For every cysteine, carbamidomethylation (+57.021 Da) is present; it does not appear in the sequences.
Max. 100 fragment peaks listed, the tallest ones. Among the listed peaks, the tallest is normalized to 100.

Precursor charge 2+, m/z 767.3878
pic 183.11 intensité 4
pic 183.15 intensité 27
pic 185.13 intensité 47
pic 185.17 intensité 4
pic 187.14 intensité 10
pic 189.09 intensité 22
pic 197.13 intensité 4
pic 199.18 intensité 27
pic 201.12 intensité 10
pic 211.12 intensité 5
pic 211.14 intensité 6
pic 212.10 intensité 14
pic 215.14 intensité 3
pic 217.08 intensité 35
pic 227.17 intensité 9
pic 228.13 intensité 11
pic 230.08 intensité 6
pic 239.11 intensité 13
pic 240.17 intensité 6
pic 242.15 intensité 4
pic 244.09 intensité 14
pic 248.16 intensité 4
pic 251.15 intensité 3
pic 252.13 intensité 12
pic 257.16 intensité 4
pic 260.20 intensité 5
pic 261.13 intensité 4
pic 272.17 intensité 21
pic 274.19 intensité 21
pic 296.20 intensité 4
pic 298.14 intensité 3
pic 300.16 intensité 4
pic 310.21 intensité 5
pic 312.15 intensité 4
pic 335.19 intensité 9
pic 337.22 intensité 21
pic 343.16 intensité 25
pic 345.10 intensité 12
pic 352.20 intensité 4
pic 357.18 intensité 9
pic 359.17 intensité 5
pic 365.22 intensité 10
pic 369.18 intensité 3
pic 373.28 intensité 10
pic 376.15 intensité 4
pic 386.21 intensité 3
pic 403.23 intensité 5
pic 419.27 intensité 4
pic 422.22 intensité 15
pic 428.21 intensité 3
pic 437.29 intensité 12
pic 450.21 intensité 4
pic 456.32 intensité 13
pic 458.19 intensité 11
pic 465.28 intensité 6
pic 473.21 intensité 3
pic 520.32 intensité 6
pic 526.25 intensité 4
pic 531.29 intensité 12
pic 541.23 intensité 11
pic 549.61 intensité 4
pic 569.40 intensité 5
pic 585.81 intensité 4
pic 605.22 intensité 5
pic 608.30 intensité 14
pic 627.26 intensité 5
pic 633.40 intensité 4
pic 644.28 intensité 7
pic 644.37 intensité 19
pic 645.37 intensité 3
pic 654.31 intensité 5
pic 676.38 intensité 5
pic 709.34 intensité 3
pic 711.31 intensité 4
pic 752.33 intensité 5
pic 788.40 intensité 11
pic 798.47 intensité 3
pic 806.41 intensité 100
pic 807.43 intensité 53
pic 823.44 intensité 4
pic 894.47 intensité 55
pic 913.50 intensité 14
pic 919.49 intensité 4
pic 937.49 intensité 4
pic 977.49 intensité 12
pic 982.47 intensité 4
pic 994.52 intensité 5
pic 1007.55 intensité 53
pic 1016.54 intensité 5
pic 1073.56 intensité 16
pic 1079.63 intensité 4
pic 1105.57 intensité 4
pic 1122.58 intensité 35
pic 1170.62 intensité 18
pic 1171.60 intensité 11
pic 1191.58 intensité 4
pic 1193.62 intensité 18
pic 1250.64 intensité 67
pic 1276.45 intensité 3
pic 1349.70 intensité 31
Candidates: {"SEFPGPIPTWSSTK": 0.99}
Modifications: none | Error: +6.5 ppm | Explained intensity: 23% | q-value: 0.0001 | Source protein: Uncharacterized protein (LMXM_24_0160, E9AWK5) | Protein positions: 243-256 | Residues the ladder does not order: S1-E2, T13-K14
Marked peaks:
y7 806.41
b2 217.08
a2 189.09
y11 1170.62
y10 1073.56
y4 422.22
y5 608.30
internal PGP 252.13
y7-H2O 788.40
internal PGPI 365.22
y3 335.19
y9 1016.54
y8 919.49
y11++ 585.81
y2 248.16
y6 709.34
Probably mixed in: AIVGADLSYIQEVR [z=2] - b2 185.13, y2 274.19, y3 403.23, y4 531.29, y5 644.37, y7 894.47, y8 1007.55, y9 1122.58, y10 1193.62, y11 1250.64, y12 1349.70

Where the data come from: Species sampled: Leishmania mexicana MHOM/GT/2001/U1103. The study asks how loss of the axonemal protein CFAP44 changes the protein composition of the Leishmania mexicana flagellar axoneme. Flagellar skeletons were purified from CFAP44 knockout promastigotes and the parental Cas9 T7 line and compared by label-free quantitative proteomics. The sample: strain: MHOM/GT/2001/U1103 Cas9 T7; material: flagellar skeletons (axonemes) of promastigotes; genotype: parental (Cas9 T7); extract: detergent- and salt-insoluble flagellar skeleton fraction. The peptides result from digestion with trypsin. The fragmentation method was HCD, and the measurements were made on Q Exactive.